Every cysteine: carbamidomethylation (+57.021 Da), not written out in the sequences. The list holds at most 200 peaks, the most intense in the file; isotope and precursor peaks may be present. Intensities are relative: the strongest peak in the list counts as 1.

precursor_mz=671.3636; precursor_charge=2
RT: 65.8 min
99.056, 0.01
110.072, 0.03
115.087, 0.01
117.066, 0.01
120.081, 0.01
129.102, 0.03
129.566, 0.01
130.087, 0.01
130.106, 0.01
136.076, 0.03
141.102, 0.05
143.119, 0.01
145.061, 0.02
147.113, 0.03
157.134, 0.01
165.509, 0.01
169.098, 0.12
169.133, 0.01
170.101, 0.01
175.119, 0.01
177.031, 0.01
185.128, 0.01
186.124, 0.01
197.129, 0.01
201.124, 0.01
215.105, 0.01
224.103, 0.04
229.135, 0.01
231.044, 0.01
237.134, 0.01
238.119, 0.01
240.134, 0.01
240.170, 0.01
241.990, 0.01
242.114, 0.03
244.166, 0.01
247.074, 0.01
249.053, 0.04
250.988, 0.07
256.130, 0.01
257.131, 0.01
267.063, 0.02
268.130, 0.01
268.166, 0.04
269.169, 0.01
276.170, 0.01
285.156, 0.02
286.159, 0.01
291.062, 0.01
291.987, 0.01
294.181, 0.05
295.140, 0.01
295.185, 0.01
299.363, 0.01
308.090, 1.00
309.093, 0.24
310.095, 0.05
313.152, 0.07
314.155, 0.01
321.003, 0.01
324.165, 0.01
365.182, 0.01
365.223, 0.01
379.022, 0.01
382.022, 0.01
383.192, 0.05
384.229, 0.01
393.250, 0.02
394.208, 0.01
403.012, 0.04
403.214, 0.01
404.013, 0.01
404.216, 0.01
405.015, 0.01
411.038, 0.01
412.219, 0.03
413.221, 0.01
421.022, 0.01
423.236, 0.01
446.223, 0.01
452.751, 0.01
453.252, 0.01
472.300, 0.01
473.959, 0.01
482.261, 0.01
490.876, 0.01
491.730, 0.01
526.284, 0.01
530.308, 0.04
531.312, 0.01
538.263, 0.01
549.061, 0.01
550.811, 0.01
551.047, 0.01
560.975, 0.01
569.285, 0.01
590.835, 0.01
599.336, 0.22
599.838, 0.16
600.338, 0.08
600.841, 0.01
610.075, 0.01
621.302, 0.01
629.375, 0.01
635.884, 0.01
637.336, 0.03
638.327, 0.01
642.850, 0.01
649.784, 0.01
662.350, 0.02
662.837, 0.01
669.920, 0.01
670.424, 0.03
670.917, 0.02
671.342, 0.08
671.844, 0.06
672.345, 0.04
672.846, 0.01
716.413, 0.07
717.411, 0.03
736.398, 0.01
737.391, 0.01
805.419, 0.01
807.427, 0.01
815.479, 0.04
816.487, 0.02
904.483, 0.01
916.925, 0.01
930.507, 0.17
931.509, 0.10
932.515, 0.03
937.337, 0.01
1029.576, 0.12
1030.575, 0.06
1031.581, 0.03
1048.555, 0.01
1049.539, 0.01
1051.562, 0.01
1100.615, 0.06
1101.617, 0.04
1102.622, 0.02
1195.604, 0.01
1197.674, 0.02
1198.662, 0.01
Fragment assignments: y1 = 147.113, y2 = 294.181, y3 = 393.250, y4 = 530.308, y5 = 629.375, y6 = 716.413, y7 = 815.479, y8 = 930.507, y9 = 1029.576, y10 = 1100.615, y10++ = 550.811, y11 = 1197.674, y11++ = 599.336, y12++ = 642.850, b2 = 145.061, b3 = 242.114, b4 = 313.152, b5 = 412.219, b11 = 1048.555, b12 = 1195.604, y1-H2O = 129.102, y1-NH3 = 130.087, y2-H2O = 276.170, b3-H2O = 224.103, b4-H2O = 295.140, b5-H2O = 394.208, a2 = 117.066, a4 = 285.156, internal SPA-H2O = 238.119, internal SPA = 256.130, internal PAV = 268.166, internal SVH = 324.165, internal PAVD = 383.192, internal VSVH = 423.236, internal PAVDV = 482.261, immonium H = 110.072, immonium F = 120.081, y1-H2O M+1 = 130.106, internal PAV M+1 = 269.169, a4 M+1 = 286.159, y2 M+1 = 295.185, b4 M+1 = 314.155, b5 M+1 = 413.221, y4 M+1 = 531.312, y11++ M+1 = 599.838, y11++ M+2 = 600.338, y11++ M+3 = 600.841, y6 M+1 = 717.411, y7 M+1 = 816.487, y8 M+1 = 931.509, y8 M+2 = 932.515, y9 M+1 = 1030.575, y9 M+2 = 1031.581, y10 M+1 = 1101.617, y10 M+2 = 1102.622
ID: GSPAVDVSVHVFK
ID confidence: 0.99
Elemental formula: C61H96N16O18
Share of listed intensity explained: 44%
Bonds covered: 12 of 12
From protein: Transthyretin (TTR, P07489)
Taxon: Oryctolagus cuniculus
Precursor neutral mass: 1340.713 Da

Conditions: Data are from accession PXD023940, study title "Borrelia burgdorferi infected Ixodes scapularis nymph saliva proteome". Sample details: organism: Ixodes scapularis; material: saliva. Digest: trypsin. The spectra were recorded on Q Exactive.